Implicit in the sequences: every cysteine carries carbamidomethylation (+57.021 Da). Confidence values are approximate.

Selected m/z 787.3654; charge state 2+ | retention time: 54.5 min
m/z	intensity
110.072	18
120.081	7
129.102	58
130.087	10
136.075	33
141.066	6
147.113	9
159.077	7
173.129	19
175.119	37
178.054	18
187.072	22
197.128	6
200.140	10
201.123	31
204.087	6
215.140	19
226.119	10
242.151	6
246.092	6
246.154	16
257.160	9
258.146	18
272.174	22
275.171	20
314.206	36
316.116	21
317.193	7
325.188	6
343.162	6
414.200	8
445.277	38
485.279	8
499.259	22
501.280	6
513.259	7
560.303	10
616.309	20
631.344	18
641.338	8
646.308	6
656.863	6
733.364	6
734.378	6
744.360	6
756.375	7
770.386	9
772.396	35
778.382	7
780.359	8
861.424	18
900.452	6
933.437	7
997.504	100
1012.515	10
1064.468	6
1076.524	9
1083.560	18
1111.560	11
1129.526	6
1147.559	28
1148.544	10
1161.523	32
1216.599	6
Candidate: ADEFNPQGVDQTPR 0.99
Chemical formula: C66H100N20O25
Precursor mass error: -0.4 ppm
Cleavages seen: 10 of 13
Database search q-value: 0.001
Residues whose order the peaks leave open: A1-D2, G8-V9, Q11-T12
Fragment matches:
* 120.081 = immonium F
* 159.077 = a2
* 175.119 = y1
* 187.072 = b2
* 272.174 = y2
* 316.116 = b3
* 343.162 = int(VDQ)
* 499.259 = y9++
* 501.280 = y4
* 616.309 = y5
* 772.396 = y7
* 900.452 = y8
* 997.504 = y9
* 1111.560 = y10
Another precursor seems to contribute: TVLIANTSNM[Oxidation]PVAAR [z=2] - b2 201.123, b3 314.206, y3 317.193, y8 861.424, y10 1076.524, y11 1147.559

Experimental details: The protease here was trypsin.